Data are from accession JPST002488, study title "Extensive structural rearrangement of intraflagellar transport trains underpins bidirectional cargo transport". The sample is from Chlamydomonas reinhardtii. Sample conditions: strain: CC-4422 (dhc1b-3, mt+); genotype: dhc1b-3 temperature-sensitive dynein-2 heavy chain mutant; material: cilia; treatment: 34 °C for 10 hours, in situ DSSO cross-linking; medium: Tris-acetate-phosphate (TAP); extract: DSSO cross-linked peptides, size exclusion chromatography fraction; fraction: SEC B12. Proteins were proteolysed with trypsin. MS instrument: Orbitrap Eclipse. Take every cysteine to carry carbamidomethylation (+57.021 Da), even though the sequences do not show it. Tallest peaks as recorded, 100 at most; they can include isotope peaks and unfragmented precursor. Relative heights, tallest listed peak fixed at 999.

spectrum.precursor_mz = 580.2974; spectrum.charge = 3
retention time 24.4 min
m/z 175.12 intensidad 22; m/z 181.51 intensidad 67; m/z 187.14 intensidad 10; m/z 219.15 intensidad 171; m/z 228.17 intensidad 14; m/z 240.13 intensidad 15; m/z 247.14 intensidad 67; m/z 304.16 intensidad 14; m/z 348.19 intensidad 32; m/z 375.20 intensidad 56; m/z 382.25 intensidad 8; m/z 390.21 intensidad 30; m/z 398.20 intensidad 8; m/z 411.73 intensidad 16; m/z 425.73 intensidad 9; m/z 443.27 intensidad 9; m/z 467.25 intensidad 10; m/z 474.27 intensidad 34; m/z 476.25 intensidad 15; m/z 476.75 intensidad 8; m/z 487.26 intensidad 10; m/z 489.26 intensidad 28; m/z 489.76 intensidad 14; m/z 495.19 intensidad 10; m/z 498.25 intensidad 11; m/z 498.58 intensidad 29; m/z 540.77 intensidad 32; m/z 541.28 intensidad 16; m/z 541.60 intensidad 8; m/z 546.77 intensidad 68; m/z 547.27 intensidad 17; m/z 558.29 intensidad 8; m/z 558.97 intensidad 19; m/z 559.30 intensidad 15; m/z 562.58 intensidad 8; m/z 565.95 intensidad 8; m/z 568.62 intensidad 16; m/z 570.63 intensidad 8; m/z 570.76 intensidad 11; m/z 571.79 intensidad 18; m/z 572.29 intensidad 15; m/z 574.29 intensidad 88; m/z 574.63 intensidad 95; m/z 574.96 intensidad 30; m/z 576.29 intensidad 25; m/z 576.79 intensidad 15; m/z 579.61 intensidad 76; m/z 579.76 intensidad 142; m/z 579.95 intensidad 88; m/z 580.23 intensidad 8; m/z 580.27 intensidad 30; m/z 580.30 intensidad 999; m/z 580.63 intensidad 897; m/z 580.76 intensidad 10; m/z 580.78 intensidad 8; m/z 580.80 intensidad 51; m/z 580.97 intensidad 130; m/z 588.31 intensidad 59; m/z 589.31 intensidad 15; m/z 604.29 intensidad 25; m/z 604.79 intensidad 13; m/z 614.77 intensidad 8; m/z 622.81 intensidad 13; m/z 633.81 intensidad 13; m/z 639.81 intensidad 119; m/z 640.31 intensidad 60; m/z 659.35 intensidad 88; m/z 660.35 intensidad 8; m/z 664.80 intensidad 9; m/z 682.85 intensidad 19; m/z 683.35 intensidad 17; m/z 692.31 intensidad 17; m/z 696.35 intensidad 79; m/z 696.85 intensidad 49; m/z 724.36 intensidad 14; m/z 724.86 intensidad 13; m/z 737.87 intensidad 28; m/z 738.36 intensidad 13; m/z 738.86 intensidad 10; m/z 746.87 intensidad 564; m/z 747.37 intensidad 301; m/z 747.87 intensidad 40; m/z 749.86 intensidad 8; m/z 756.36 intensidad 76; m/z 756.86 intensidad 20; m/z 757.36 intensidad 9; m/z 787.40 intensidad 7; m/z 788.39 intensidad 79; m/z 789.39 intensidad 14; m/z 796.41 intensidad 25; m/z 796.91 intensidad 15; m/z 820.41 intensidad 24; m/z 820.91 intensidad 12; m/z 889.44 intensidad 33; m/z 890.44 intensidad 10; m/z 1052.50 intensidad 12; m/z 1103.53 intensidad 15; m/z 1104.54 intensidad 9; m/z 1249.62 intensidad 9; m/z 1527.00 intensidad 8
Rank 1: VKKPSM[Oxidation]YTEANVAER
Posterior probability: 0.99
Elemental formula: C74H123N21O25S
Monoisotopic mass: 1737.8720 Da
Mass error: -0.9 ppm
Backbone bonds with an ion: 12 of 14
Observed mass: 1737.870 Da
Marked peaks:
- y1, 175.12
- b2, 228.17
- y2, 304.16
- y3, 375.20
- b7²⁺, 425.73
- b8-H2O²⁺, 467.25
- y4, 474.27
- b8²⁺, 476.25
- b8²⁺ 13C, 476.75
- internal-PSM[Oxidation]Y, 495.19
- b9²⁺, 540.77
- b9²⁺ 13C, 541.28
- y14³⁺, 547.27
- parent-CH4SO³⁺, 558.97
- parent-CH4SO³⁺ 13C, 559.30
- parent-H2O³⁺, 574.29
- parent-H2O³⁺ 13C, 574.63
- parent-H2O³⁺ 13C2, 574.96
- b10²⁺, 576.29
- b10²⁺ 13C, 576.79
- parent³⁺, 580.30
- parent³⁺ 13C, 580.63
- y5, 588.31
- y5 13C, 589.31
- y6, 659.35
- y6 13C, 660.35
- b12²⁺, 682.85
- b12²⁺ 13C, 683.35
- y12²⁺, 692.31
- y13-CH4SO²⁺, 724.36
- y13-CH4SO²⁺ 13C, 724.86
- y13²⁺, 756.36
- y13²⁺ 13C, 756.86
- y13²⁺ 13C2, 757.36
- y7, 788.39
- y7 13C, 789.39
- y14²⁺, 820.41
- y14²⁺ 13C, 820.91
- y8, 889.44
- y8 13C, 890.44
- y9, 1052.50